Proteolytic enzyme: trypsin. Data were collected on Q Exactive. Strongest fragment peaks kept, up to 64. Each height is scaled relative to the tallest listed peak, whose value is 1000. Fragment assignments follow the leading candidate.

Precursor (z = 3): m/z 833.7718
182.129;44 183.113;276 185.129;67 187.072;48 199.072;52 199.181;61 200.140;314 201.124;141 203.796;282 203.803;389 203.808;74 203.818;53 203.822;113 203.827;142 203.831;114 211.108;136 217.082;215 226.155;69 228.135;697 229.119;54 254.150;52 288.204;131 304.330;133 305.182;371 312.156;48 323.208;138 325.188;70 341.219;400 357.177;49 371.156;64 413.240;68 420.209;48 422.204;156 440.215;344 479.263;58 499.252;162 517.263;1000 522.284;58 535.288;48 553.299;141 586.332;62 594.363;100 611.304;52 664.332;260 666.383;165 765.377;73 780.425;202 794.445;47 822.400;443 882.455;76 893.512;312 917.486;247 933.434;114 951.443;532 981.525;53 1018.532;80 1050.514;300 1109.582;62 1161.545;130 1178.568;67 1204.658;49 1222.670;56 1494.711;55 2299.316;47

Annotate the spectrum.
305.182 -> y3 +GTK | 420.209 -> y4 +D | 517.263 -> y5 +P | 664.332 -> y6 +F | 765.377 -> y7 +T | 822.400 -> y8 +G | 951.443 -> y9 +E | 1050.514 -> y10 +V | 1178.568 -> y11 +Q | 228.135 -> b2 +QV | 341.219 -> b3 +L | 594.363 -> b6 +PGV | 780.425 -> b8 +AD | 893.512 -> b9 +L | 1222.670 -> b12 +ISE | 499.252 -> y5-H2O | 933.434 -> y9-H2O | 1161.545 -> y11-NH3 | 211.108 -> b2-NH3 | 323.208 -> b3-H2O | 1204.658 -> b12-H2O | 200.140 -> a2 | 183.113 -> IS-H2O internal | 187.072 -> AD internal | 199.072 -> SE-H2O internal | 201.124 -> IS internal | 217.082 -> SE internal | 229.119 -> DL internal | 254.150 -> PGV internal | 325.188 -> PGVA internal | 357.177 -> EVQ internal | 371.156 -> PDGT internal | 413.240 -> ADLI internal | 440.215 -> PGVAD internal | 553.299 -> PGVADL internal

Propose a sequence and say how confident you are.
QVLPGVADLISEVQVEGTFPDGTK (confidence 0.98)

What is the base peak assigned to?
At m/z 517.263: y5, corresponding to the last 5 residues (PDGTK), charge 1+.

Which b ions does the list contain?
b2, b3, b6, b8, b9 and b12.

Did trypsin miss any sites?
Missed cleavages: none.

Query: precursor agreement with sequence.
Using the theoretical m/z of 833.7708, one obtains an error of +1.3 ppm.